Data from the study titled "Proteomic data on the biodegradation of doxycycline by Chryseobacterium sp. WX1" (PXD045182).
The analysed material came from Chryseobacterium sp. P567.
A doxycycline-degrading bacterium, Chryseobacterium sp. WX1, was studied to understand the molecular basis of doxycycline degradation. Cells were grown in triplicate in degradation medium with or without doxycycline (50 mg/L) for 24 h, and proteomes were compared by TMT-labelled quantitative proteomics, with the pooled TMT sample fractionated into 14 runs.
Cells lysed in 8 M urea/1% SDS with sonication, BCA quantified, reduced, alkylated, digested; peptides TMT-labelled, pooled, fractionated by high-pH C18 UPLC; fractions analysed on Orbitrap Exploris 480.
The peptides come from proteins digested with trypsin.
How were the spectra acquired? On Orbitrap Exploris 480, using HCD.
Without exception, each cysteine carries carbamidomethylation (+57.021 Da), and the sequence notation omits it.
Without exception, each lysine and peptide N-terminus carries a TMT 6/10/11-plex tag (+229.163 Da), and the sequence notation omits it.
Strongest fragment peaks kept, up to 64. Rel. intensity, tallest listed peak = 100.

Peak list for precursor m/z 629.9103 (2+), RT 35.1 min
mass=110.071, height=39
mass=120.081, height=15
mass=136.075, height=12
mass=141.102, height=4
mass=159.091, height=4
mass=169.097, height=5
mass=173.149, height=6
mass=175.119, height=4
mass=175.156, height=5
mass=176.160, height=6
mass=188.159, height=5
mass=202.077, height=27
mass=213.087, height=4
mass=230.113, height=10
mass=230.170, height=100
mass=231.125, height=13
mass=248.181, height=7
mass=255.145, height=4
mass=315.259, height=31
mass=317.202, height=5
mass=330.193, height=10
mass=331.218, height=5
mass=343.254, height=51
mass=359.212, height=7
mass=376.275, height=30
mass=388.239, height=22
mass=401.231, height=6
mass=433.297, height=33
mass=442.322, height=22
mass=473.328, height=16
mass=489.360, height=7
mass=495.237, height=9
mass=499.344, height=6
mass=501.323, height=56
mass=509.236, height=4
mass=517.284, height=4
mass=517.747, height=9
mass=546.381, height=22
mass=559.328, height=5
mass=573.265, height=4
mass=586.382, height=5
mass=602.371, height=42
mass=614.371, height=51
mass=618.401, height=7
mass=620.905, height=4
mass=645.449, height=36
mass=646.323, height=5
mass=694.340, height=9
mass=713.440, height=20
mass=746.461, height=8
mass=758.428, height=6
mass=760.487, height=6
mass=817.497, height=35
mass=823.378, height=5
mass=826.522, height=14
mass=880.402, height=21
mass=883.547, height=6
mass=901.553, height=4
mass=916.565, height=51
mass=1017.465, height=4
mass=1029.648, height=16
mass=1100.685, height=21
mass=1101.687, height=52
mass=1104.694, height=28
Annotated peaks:
230.170: tag ion
315.259: a(1)
343.254: b(1)
376.275: y(1)
433.297: y(2)
442.322: b(2)
499.344: b(3)
546.381: y(3)
614.371: b(4)
620.905: precursor-H2O++
645.449: y(4)
713.440: b(5)
817.497: y(6)
826.522: b(6)
883.547: b(7)
916.565: y(7)
Likeliest peptide: IVGDVLGK
Posterior probability: 99%
Runners-up: nothing close
Mods: only the fixed ones
Chemical formula: C52[13C]8H105N11[15N]2O15
Intensity explained: 47%
Cleavages seen: 7 of 7
Neutral mass: 1257.806 Da
Residues the ladder does not order: none